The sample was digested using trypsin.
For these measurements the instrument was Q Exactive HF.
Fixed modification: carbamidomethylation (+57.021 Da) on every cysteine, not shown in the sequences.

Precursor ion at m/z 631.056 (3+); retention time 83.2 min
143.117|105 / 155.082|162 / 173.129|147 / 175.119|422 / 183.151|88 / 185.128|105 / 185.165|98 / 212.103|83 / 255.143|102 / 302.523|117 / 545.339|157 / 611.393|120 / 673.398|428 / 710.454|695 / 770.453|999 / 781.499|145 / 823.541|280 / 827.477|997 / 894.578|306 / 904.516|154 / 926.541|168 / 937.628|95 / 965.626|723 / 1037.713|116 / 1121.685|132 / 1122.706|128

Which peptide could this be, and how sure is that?
LRDLIVIAAVGPGASAVLR (0.99)

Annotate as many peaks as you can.
155.082 int(GP), 175.119 y1, 185.128 int(IA), 212.103 int(GPG), 545.339 y5, 611.393 b5, 673.398 y7, 710.454 b6, 770.453 y8, 823.541 b7, 827.477 y9, 894.578 b8, 926.541 y10, 965.626 b9, 1121.685 b11

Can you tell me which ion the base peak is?
Peak at m/z 770.453, assigned y8: the last 8 residues (PGASAVLR), charge 1+.

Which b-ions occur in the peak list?
b5, b6, b7, b8, b9 and b11.

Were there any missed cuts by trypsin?
The count is 1, after R2.